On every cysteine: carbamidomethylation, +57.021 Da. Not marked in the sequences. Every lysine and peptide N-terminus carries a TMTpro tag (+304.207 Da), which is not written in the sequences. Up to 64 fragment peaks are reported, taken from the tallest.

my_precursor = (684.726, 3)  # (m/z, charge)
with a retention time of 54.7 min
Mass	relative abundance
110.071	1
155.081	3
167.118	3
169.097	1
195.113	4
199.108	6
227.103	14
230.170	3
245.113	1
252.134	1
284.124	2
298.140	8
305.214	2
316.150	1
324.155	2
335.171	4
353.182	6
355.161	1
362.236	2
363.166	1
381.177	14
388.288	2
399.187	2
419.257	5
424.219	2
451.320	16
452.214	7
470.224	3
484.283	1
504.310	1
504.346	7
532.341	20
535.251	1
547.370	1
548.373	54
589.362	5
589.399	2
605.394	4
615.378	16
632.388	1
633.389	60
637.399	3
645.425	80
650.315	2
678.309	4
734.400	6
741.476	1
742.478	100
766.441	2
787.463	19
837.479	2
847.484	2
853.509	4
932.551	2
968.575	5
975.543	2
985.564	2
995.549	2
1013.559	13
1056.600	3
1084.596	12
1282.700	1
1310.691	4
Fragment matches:
* 451.320 = y1
* 548.373 = y2
* 645.425 = y3
* 742.478 = y4
* 968.575 = y6
* 362.236 = b1
* 419.257 = b2
* 532.341 = b3
* 633.389 = b4
* 787.463 = b6
* 1013.559 = b8
* 1084.596 = b9
* 1310.691 = b11
* 853.509 = y5-H2O
* 615.378 = b4-H2O
* 995.549 = b8-H2O
* 504.346 = a3
* 605.394 = a4
* 985.564 = a8
* 1056.600 = a9
* 1282.700 = a11
* 155.081 = internal PG
* 167.118 = internal PP-CO
* 169.097 = internal AP
* 195.113 = internal PP
* 199.108 = internal TP
* 227.103 = internal PE
* 252.134 = internal PGP
* 284.124 = internal GPE
* 298.140 = internal PEA
* 324.155 = internal PEP
* 353.182 = internal TPGP
* 355.161 = internal GPEA
* 381.177 = internal PGPE
* 452.214 = internal PGPEA
* 305.214 = tag ion
Best candidate: GGITPGPEAPEPPPK
Probability correct: 99%
Elemental formula: C81[13C]14H152N18[15N]4O27; Intensity explained: 90%; Bond coverage: 11 of 14; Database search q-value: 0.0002; Source protein: Disks large-associated protein 4 (Dlgap4, P97839); Position in protein: 624-638; Protein's organism: Rattus norvegicus; Order taken from the database: P5-G6, P7-E8, P10-E11

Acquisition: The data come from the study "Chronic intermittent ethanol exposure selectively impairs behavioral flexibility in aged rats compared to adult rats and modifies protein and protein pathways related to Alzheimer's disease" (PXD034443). Organism(s): Rattus norvegicus. Experimental condition: material: hippocampus; time: young adult (8 weeks old at start); tmt mix: ethanol gavage and water gavage rats; fraction: 21. The proteins had been digested by trypsin. Tandem mass spectra were obtained on Q Exactive HF.